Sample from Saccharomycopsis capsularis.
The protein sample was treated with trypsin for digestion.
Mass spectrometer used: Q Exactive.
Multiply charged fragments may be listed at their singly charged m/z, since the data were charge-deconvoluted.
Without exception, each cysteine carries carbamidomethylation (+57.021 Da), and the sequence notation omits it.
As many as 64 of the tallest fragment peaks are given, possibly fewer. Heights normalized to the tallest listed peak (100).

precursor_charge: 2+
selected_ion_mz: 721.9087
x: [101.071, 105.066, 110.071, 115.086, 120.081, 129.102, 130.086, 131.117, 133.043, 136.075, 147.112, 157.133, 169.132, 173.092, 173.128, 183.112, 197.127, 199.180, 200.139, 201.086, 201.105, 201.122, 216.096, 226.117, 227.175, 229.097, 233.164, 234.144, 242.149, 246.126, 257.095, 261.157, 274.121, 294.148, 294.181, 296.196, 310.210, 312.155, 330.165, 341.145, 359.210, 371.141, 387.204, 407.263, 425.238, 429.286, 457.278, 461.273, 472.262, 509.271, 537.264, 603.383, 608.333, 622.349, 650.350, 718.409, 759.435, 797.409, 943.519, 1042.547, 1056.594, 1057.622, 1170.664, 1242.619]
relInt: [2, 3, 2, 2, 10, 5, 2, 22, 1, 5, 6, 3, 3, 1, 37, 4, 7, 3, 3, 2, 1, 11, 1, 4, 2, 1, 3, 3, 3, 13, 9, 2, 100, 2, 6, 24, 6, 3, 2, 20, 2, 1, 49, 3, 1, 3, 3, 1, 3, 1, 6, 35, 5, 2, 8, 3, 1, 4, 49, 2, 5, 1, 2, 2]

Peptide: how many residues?
Its length is 12 residues.

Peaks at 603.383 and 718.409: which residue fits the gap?
Between the peaks lies a gap of 115.026, matching aspartate (D), for which the residue mass is 115.027.

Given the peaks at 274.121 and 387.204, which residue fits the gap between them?
The spacing comes out at 113.083. That corresponds to leucine or isoleucine (L/I), residue mass 113.084.

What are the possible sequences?
LCIIPQDPVLFK, 0.99

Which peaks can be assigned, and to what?
y1	147.112
y2	294.181
y3	407.263
y5	603.383
y6	718.409
y8	943.519
y8^2	472.262
y9	1056.594
b2	274.121
b3	387.204
y1-H2O	129.102
y1-NH3	130.086
a2	246.126
a3	359.210
int PV-CO	169.132
int PV	197.127
int II-CO	199.180
int PQ	226.117
int II	227.175
int LF-CO	233.164
int LF	261.157
int PVL	310.210
int DPV	312.155
int PQD	341.145
int DPVL	425.238
int PVLF	457.278
int PQDPV	537.264
int PQDPVL	650.350
imm. Q	101.071
imm. F	120.081
imm. C(cam)	133.043

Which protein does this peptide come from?
ATP-binding cassette transporter (DASC09_025340, A0AAV5QKR1, Saccharomycopsis crataegensis), residues 1244 to 1255; it is shared, with other genes numbering 1.

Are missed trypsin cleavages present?
None were missed.

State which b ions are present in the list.
b2 and b3.

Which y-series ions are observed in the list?
y1, y2, y3, y5, y6, y8 and y9.